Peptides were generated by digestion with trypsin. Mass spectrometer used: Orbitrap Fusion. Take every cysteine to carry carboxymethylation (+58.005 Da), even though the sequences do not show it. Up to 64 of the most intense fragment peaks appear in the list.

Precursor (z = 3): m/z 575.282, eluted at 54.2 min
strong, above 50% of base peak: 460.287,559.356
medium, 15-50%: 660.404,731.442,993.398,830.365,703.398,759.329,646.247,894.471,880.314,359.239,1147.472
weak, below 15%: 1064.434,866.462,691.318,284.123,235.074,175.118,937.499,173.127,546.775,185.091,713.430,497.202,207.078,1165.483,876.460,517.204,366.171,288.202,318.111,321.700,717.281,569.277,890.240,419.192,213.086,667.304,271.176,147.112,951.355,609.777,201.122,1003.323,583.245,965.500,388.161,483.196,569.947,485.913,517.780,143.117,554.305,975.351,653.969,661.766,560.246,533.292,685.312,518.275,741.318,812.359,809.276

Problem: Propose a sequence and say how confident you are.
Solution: YSHEEIAM(+31.99)ATVTALR
Estimated confidence: 0.90

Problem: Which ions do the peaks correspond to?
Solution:
y4: 460.29
y5: 559.36
y6: 660.40
y7: 731.44
b8: 993.40
b7: 830.37
b6: 759.33
b5: 646.25
y8: 894.47
y3: 359.24
b10-H2O: 1147.47
b9: 1064.43
AM(+31.99) internal: 235.07
y1: 175.12
TV-CO internal: 173.13
y7-H2O: 713.43
b8^2+: 497.20
AM(+31.99)-CO internal: 207.08
b10: 1165.48
y8-H2O: 876.46
b4: 517.20
y2: 288.20
y6-H2O^2+: 321.70
precursor-H2O^3+: 569.28
IAM(+31.99)A internal: 419.19
y2-NH3: 271.18
TV internal: 201.12
b10^2+: 583.25
y9: 965.50
b3: 388.16
b6-H2O: 741.32
b7-H2O: 812.36

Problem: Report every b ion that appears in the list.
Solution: b3, b4, b5, b6, b7, b8, b9 and b10.

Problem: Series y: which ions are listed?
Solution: y1, y2, y3, y4, y5, y6, y7, y8 and y9.